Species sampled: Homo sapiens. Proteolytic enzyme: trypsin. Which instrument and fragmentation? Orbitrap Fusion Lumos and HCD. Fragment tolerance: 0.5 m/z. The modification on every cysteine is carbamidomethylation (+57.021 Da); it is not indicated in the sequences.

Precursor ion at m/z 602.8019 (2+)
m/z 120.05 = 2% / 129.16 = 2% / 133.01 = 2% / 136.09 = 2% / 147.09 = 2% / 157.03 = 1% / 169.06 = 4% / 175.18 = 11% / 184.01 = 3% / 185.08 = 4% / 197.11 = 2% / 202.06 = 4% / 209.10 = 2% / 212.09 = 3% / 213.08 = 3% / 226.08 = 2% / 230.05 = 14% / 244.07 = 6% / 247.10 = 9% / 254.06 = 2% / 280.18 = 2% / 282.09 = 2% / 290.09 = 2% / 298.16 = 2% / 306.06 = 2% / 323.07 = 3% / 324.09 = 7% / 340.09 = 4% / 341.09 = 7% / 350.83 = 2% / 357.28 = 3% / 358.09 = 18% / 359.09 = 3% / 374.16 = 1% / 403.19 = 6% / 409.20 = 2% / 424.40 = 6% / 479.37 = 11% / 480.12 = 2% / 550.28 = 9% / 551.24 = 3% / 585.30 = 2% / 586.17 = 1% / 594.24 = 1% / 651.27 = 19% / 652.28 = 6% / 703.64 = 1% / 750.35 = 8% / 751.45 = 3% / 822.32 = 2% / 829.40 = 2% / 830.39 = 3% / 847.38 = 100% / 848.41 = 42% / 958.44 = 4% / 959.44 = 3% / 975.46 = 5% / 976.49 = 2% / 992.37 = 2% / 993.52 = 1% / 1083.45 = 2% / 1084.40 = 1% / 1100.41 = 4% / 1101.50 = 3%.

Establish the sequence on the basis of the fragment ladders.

At charge 2+, a precursor m/z of 602.8019 gives a neutral mass of 1203.589 Da.

y series from the C-terminal end, starting value H2O + H+ (19.018):
y1 175.18: +156.16 = R
y2 290.09: +114.91 = D
y3 403.19: +113.10 = L/I
y4 550.28: +147.09 = F
y5 651.27: +100.99 = T
y6 750.35: +99.08 = V
y7 847.38: +97.03 = P
y8 975.46: +128.08 = K/Q
From the final y ion to the whole peptide (MH+): 229.14 = maybe D + N, or K/Q + T; order not shown

b series, N-terminal residue first, counted from a proton (1.007):
b2 230.05: +229.04 = maybe D + N, or K/Q + T; order not shown
b3 358.09: +128.04 = K/Q

That gives [229.04](K/Q)PVTFLDR; these steps do not settle the rest. L = Leu or Ile.

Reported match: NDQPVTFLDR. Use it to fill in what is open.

229.04 Da is ND, whose residues add up to 229.070.
Total: 1203.588 Da calculated, 1203.589 Da from the precursor.

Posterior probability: 99%
Peak annotations: [(847.38, "y7"), (848.41, "y7 isotope"), (651.27, "y5"), (358.09, "b3"), (230.05, "b2"), (479.37, "y8-H2O 2+"), (175.18, "y1"), (550.28, "y4"), (750.35, "y6"), (341.09, "b3-NH3"), (403.19, "y3"), (424.40, "y7 2+"), (652.28, "y5 isotope"), (975.46, "y8"), (202.06, "a2"), (958.44, "y8-NH3"), (340.09, "b3-H2O"), (751.45, "y6 isotope"), (212.09, "b2-H2O"), (551.24, "y4 isotope"), (959.44, "y8-NH3 isotope"), (359.09, "b3 isotope"), (830.39, "y7-NH3"), (976.49, "y8 isotope"), (290.09, "y2"), (120.05, "immonium F")]